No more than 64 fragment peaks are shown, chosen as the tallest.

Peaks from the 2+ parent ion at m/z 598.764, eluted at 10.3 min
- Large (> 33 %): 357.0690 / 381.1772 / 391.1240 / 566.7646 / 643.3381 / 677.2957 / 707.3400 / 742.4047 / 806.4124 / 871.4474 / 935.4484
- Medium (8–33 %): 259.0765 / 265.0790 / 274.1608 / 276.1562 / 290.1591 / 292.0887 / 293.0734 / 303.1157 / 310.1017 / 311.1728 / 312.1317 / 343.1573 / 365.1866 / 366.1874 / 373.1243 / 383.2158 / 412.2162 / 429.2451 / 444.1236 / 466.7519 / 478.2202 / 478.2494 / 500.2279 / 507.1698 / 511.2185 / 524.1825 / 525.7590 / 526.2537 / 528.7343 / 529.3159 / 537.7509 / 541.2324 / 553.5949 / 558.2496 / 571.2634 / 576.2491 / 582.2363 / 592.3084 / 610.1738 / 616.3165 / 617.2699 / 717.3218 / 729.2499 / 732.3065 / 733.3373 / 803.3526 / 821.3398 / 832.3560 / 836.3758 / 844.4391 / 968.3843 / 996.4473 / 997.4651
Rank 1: NM[+15.9949]EVDVQAM[+15.9949]K
Probability correct: 99%
Elemental formula: C47H81N13O19S2
Calculated mass: 1195.5213 Da
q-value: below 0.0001
Organism: Mus musculus
Precursor neutral mass: 1195.513 Da
Peaks accounted for:
y3: 365.19
b3-H2O: 373.12
b3: 391.12
y4-CH4SO: 429.25
y5: 592.31
y6-CH4SO: 643.34
y6: 707.34
y7: 806.41
b7: 832.36
y8-CH4SO: 871.45
y8: 935.45

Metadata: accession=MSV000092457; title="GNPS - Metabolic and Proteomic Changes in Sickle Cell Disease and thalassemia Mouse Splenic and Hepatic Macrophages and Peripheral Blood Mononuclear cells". The specimen is from Mus musculus. Sample conditions: material: spleen macrophages; health: beta-thalassemia; genotype: Hbbth3/+ (heterozygous beta1/beta2 globin deletion). Digestion was done with trypsin. What were the spectra measured on? timsTOF Pro 2.